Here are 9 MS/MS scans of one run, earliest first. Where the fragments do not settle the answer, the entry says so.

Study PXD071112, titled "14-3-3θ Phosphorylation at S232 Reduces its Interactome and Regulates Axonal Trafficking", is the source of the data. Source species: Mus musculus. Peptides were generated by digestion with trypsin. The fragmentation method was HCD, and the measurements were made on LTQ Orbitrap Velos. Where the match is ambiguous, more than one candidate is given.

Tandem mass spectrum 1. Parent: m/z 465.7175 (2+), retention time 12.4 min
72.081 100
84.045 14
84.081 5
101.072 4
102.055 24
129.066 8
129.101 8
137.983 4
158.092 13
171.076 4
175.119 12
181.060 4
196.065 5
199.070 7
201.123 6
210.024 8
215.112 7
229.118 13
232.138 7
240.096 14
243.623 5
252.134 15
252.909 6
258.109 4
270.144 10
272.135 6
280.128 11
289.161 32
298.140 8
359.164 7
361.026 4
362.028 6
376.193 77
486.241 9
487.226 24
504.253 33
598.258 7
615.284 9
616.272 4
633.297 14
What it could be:
* QSVEE[Dehydrated]SGGR (prob. 0.80)
* anything else (prob. 0.20)
Observed mass: 929.420 Da
Fragment ions:
72.081 100 imm. V
84.045 14 imm. E-H2O
84.081 5 unknown
101.072 4 a1
102.055 24 imm. E
129.066 8 unknown
129.101 8 unknown
137.983 4 unknown
158.092 13 y1-NH3
171.076 4 unknown
175.119 12 y1
181.060 4 unknown
196.065 5 unknown
199.070 7 b2-NH3
201.123 6 internal VE-CO
210.024 8 unknown
215.112 7 y2-NH3
229.118 13 internal VE
232.138 7 y2
240.096 14 unknown
243.623 5 unknown
252.134 15 unknown
252.909 6 unknown
258.109 4 unknown
270.144 10 unknown
272.135 6 y3-NH3
280.128 11 unknown
289.161 32 y3
298.140 8 b3-NH3
359.164 7 y4-NH3
361.026 4 unknown
362.028 6 unknown
376.193 77 y4
486.241 9 unknown
487.226 24 y5
504.253 33 unknown
598.258 7 y6-H2O
615.284 9 unknown
616.272 4 y6
633.297 14 unknown

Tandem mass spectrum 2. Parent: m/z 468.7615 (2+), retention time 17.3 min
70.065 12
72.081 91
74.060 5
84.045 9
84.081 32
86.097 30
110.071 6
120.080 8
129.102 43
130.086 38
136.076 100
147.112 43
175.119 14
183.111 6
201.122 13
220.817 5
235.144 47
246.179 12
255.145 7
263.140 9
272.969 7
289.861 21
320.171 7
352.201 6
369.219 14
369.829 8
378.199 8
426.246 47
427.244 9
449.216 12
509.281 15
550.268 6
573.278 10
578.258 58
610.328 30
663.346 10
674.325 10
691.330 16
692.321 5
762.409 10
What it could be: unknown
Observed mass: 935.508 Da

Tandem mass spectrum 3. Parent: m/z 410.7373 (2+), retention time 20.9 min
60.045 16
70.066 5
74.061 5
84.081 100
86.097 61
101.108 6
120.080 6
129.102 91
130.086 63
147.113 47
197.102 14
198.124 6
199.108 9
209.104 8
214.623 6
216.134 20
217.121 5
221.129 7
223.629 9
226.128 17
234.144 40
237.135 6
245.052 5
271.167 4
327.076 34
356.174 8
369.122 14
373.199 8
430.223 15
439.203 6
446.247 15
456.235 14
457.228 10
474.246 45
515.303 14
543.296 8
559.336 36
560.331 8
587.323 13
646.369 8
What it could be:
* [Delta:H(2)C(2)]-GFRSLSK (prob. 0.90)
Protein: Cylicin-1 (Cylc1, A0A1B0GR13)
Observed mass: 819.460 Da
Fragment ions:
60.045 16 imm. S
70.066 5 unknown
74.061 5 unknown
84.081 100 imm. K-NH3
86.097 61 imm. L/I
101.108 6 imm. K
120.080 6 imm. F
129.102 91 y1-H2O
130.086 63 y1-NH3
147.113 47 y1
197.102 14 unknown
198.124 6 unknown
199.108 9 unknown
209.104 8 unknown
214.623 6 unknown
216.134 20 y2-H2O
217.121 5 y2-NH3
221.129 7 unknown
223.629 9 unknown
226.128 17 unknown
234.144 40 y2
237.135 6 unknown
245.052 5 unknown
271.167 4 unknown
327.076 34 unknown
356.174 8 unknown
369.122 14 unknown
373.199 8 unknown
430.223 15 unknown
439.203 6 unknown
446.247 15 unknown
456.235 14 b4-H2O
457.228 10 b4-NH3
474.246 45 b4
515.303 14 unknown
543.296 8 unknown
559.336 36 a5
560.331 8 unknown
587.323 13 b5
646.369 8 unknown

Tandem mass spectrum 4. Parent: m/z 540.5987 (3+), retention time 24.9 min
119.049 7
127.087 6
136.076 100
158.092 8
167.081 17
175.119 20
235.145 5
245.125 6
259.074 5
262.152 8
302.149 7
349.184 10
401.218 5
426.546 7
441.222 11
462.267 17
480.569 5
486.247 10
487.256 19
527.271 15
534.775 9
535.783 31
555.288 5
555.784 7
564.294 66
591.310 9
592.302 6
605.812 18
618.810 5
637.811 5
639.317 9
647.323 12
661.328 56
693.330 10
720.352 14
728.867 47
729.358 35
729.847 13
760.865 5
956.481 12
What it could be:
* VYT[Dehydrated]M[Oxidation]GPPREELSSR (prob. 0.75)
* anything else (prob. 0.25)
Observed mass: 1618.774 Da
Fragment ions:
119.049 7 unknown
127.087 6 unknown
136.076 100 imm. Y
158.092 8 y1-NH3
167.081 17 unknown
175.119 20 y1
235.145 5 a2
245.125 6 b2-H2O
259.074 5 unknown
262.152 8 y2
302.149 7 unknown
349.184 10 y3
401.218 5 unknown
426.546 7 unknown
441.222 11 unknown
462.267 17 y4
480.569 5 unknown
486.247 10 unknown
487.256 19 y8 2+
527.271 15 y9-NH3 2+
534.775 9 unknown
535.783 31 y9 2+
555.288 5 y10-H2O 2+
555.784 7 y10-NH3 2+
564.294 66 y10 2+
591.310 9 y5
592.302 6 unknown
605.812 18 y11-CH4SO 2+
618.810 5 unknown
637.811 5 y11 2+
639.317 9 unknown
647.323 12 unknown
661.328 56 unknown
693.330 10 unknown
720.352 14 y6
728.867 47 y13-CH4SO 2+
729.358 35 unknown
729.847 13 unknown
760.865 5 y13 2+
956.481 12 y8-NH3

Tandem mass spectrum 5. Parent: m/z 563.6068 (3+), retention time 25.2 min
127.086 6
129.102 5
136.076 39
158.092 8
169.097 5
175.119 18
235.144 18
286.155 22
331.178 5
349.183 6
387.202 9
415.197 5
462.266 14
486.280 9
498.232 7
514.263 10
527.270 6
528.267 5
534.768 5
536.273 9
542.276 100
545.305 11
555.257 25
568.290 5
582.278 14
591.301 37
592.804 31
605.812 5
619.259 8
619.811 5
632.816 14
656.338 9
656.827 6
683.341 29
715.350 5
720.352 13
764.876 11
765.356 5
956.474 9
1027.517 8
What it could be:
* FSWSFKNNSEISSR (prob. 0.75)
* anything else (prob. 0.25)
Observed mass: 1687.799 Da
Fragment ions:
127.086 6 unknown
129.102 5 unknown
136.076 39 unknown
158.092 8 y1-NH3
169.097 5 unknown
175.119 18 y1
235.144 18 unknown
286.155 22 unknown
331.178 5 y3-H2O
349.183 6 y3
387.202 9 unknown
415.197 5 unknown
462.266 14 y4
486.280 9 unknown
498.232 7 unknown
514.263 10 unknown
527.270 6 unknown
528.267 5 unknown
534.768 5 unknown
536.273 9 unknown
542.276 100 unknown
545.305 11 unknown
555.257 25 unknown
568.290 5 unknown
582.278 14 unknown
591.301 37 y5
592.804 31 unknown
605.812 5 unknown
619.259 8 unknown
619.811 5 unknown
632.816 14 unknown
656.338 9 unknown
656.827 6 unknown
683.341 29 unknown
715.350 5 unknown
720.352 13 unknown
764.876 11 unknown
765.356 5 unknown
956.474 9 unknown
1027.517 8 unknown

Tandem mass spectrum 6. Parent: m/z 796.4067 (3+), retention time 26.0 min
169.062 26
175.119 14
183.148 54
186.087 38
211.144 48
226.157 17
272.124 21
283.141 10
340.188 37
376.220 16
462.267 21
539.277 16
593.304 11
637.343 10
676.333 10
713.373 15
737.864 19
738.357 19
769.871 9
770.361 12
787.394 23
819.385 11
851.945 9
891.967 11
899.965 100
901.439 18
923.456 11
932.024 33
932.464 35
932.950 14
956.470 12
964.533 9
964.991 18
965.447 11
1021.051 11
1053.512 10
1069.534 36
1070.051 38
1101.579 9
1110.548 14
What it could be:
* GQPLEPKVYTM[Oxidation]GPPREELSSR (prob. 0.35)
* anything else (prob. 0.65)
Observed mass: 2386.198 Da
Fragment ions:
169.062 26 b2-NH3
175.119 14 y1
183.148 54 unknown
186.087 38 b2
211.144 48 unknown
226.157 17 unknown
272.124 21 unknown
283.141 10 b3
340.188 37 internal PLE
376.220 16 unknown
462.267 21 y4
539.277 16 unknown
593.304 11 unknown
637.343 10 unknown
676.333 10 unknown
713.373 15 unknown
737.864 19 y13-CH4SO 2+
738.357 19 unknown
769.871 9 y13 2+
770.361 12 unknown
787.394 23 unknown
819.385 11 unknown
851.945 9 unknown
891.967 11 unknown
899.965 100 unknown
901.439 18 unknown
923.456 11 y16-NH3 2+
932.024 33 unknown
932.464 35 unknown
932.950 14 unknown
956.470 12 y8-NH3
964.533 9 unknown
964.991 18 unknown
965.447 11 unknown
1021.051 11 unknown
1053.512 10 unknown
1069.534 36 unknown
1070.051 38 unknown
1101.579 9 y19 2+
1110.548 14 y10-NH3

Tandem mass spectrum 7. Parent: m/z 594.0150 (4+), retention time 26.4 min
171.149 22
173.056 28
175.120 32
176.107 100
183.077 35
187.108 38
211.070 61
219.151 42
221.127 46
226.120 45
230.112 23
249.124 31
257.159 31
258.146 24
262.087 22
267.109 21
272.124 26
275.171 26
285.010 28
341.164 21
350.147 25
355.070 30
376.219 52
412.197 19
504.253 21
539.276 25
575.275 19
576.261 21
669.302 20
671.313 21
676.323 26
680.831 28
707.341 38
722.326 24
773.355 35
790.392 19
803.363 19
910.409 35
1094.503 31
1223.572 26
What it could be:
* GDVFTC[Carbamidomethyl]SVM[Oxidation]HEALHN[Ammonia-loss]HYTQK (prob. 0.70)
* anything else (prob. 0.30)
Observed mass: 2372.031 Da
Fragment ions:
171.149 22 unknown
173.056 28 b2
175.120 32 unknown
176.107 100 unknown
183.077 35 unknown
187.108 38 unknown
211.070 61 unknown
219.151 42 unknown
221.127 46 unknown
226.120 45 y5 3+
230.112 23 unknown
249.124 31 unknown
257.159 31 y2-H2O
258.146 24 y2-NH3
262.087 22 unknown
267.109 21 unknown
272.124 26 b3
275.171 26 y2
285.010 28 unknown
341.164 21 unknown
350.147 25 unknown
355.070 30 unknown
376.219 52 y3
412.197 19 unknown
504.253 21 unknown
539.276 25 y4
575.275 19 unknown
576.261 21 unknown
669.302 20 unknown
671.313 21 unknown
676.323 26 unknown
680.831 28 y11 2+
707.341 38 unknown
722.326 24 unknown
773.355 35 y6
790.392 19 unknown
803.363 19 unknown
910.409 35 y7
1094.503 31 unknown
1223.572 26 y10

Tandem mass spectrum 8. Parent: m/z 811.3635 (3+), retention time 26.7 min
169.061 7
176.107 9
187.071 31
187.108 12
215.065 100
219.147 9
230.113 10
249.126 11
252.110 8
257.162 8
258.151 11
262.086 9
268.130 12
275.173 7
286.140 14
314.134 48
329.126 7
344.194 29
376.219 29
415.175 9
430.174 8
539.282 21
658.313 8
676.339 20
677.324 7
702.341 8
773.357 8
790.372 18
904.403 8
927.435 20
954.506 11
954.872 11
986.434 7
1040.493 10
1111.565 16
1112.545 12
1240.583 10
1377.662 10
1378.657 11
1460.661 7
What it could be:
* [Acetyl]-GDVFTC[Carbamidomethyl]SVM[Oxidation]HEALHNHYTQK (prob. 0.90)
Observed mass: 2431.069 Da
Fragment ions:
169.061 7 unknown
176.107 9 unknown
187.071 31 a2
187.108 12 internal SV
215.065 100 b2
219.147 9 unknown
230.113 10 internal TQ
249.126 11 unknown
252.110 8 internal HN
257.162 8 y2-H2O
258.151 11 unknown
262.086 9 internal TC[Carbamidomethyl]
268.130 12 unknown
275.173 7 y2
286.140 14 a3
314.134 48 b3
329.126 7 unknown
344.194 29 unknown
376.219 29 y3
415.175 9 internal NHY
430.174 8 unknown
539.282 21 y4
658.313 8 unknown
676.339 20 y5
677.324 7 unknown
702.341 8 unknown
773.357 8 y6-NH3
790.372 18 y6
904.403 8 unknown
927.435 20 y7
954.506 11 unknown
954.872 11 unknown
986.434 7 y16 2+
1040.493 10 unknown
1111.565 16 y9
1112.545 12 unknown
1240.583 10 y10
1377.662 10 y11
1378.657 11 y11 isotope
1460.661 7 unknown

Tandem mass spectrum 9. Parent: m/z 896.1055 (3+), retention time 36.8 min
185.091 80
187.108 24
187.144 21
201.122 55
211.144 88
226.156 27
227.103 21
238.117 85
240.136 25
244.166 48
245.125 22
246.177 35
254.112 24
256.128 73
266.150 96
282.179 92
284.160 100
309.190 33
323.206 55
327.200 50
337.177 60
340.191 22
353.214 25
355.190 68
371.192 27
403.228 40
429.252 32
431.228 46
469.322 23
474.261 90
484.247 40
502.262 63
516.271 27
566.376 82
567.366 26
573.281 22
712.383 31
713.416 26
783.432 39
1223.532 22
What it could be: no peptide assigned
Observed mass: 2685.295 Da